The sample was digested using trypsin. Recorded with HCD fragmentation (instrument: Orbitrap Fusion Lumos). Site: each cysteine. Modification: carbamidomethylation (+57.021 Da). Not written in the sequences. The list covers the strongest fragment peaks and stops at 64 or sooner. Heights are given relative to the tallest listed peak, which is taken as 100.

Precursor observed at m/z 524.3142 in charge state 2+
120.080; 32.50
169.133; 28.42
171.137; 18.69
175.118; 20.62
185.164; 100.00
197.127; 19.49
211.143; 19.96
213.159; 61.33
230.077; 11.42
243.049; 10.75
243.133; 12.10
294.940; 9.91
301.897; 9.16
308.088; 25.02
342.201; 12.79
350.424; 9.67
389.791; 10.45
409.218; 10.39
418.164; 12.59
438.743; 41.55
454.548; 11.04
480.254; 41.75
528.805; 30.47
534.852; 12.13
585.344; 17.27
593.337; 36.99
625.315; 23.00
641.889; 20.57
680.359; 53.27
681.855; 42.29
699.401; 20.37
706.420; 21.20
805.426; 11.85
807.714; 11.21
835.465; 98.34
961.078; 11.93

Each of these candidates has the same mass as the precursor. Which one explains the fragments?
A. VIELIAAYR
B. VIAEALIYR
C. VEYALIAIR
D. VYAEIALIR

Answer: A
The matched b and y ions number 8 for A, 3 for B, 1 for C and 1 for D.

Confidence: 99%
Fragment matches:
y1 175.118
a2 185.164
b2 213.159
int. IE 243.133
b3 342.201
y3 409.218
y4 480.254
y5 593.337
y6 706.420
y7 835.465